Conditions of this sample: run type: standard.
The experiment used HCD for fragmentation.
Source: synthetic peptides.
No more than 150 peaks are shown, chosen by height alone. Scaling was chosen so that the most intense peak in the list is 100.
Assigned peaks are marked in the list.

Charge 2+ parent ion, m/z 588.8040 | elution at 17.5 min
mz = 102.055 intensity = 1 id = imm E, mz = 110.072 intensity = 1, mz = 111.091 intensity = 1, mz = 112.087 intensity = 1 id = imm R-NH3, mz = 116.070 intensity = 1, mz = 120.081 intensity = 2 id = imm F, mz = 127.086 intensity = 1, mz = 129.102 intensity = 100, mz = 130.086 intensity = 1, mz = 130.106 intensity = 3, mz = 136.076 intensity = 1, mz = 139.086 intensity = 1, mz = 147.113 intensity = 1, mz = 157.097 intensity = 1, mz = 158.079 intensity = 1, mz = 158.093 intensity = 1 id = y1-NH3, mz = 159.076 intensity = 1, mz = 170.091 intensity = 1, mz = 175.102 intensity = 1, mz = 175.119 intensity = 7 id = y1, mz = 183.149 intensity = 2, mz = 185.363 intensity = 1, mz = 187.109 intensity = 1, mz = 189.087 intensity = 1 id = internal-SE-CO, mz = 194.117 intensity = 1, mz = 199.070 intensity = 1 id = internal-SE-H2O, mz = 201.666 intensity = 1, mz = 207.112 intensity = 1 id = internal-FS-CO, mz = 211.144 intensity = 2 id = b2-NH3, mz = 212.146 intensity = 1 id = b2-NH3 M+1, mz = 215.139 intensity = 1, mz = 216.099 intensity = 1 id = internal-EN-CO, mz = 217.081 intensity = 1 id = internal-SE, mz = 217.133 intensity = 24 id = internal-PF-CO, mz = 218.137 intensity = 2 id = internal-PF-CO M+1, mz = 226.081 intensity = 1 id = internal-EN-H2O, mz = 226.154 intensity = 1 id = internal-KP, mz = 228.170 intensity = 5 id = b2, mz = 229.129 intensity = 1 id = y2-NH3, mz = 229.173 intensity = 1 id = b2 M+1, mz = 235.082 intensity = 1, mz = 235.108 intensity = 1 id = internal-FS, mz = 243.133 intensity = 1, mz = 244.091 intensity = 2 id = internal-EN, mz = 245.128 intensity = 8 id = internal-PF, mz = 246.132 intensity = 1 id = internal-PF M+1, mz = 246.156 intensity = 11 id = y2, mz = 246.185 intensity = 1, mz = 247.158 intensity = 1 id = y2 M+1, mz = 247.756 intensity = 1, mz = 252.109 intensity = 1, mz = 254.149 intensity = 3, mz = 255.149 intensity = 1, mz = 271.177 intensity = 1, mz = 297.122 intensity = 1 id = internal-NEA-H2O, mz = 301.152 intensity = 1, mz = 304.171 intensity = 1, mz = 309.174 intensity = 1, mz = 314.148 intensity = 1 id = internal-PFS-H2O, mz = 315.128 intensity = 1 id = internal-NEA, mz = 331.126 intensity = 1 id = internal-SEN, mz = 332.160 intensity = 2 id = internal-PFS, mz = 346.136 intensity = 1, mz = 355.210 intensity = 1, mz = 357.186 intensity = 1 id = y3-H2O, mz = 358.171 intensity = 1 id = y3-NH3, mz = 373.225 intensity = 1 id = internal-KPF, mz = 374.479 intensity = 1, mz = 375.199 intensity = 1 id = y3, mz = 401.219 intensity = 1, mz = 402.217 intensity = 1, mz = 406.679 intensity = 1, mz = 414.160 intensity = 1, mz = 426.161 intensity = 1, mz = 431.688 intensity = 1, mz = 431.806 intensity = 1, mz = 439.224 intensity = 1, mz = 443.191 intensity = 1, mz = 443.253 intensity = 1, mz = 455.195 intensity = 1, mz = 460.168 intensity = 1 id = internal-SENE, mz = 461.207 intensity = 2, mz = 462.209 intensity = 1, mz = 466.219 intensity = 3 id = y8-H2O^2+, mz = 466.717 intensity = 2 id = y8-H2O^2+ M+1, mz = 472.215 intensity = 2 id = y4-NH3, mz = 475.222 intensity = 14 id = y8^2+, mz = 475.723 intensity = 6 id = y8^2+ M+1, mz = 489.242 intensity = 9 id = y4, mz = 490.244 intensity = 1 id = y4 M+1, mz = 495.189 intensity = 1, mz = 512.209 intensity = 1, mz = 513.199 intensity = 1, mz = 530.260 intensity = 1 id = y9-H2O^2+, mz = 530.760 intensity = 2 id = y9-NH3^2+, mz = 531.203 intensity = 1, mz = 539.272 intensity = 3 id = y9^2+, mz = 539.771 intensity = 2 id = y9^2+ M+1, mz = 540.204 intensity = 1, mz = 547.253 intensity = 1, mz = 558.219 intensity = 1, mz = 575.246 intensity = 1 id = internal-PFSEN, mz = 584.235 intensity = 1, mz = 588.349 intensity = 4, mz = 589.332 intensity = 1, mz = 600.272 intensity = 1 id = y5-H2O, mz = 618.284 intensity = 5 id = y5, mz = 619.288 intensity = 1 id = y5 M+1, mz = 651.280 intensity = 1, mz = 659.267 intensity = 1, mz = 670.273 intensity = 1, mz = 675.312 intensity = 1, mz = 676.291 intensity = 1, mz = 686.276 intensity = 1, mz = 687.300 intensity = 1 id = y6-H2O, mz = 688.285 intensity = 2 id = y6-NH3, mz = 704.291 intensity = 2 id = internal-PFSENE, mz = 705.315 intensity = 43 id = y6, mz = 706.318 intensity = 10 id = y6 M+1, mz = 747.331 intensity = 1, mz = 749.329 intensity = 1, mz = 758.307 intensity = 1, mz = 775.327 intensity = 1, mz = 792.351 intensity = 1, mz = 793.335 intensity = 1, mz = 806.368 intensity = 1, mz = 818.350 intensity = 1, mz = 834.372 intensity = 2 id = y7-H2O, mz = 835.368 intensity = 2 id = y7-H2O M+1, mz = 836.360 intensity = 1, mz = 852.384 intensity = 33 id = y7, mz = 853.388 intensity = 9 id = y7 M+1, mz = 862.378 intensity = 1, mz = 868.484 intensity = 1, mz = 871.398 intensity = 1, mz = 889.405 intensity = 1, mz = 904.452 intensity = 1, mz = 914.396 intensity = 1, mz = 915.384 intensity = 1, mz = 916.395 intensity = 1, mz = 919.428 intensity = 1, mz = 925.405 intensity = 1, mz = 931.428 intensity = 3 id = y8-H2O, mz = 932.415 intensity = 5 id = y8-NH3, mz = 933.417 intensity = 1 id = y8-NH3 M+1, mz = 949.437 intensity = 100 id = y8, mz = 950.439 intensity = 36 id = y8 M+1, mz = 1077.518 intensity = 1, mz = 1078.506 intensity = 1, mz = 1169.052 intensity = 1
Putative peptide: VKPFSENEAR
Certainty: near certain
PTMs: none | Molecular formula: C51H81N15O17 | Theoretical neutral mass: 1175.5935 Da | Bond coverage: 9 of 9 | Observed mass: 1175.593 Da | Order not fixed by the main ion series: none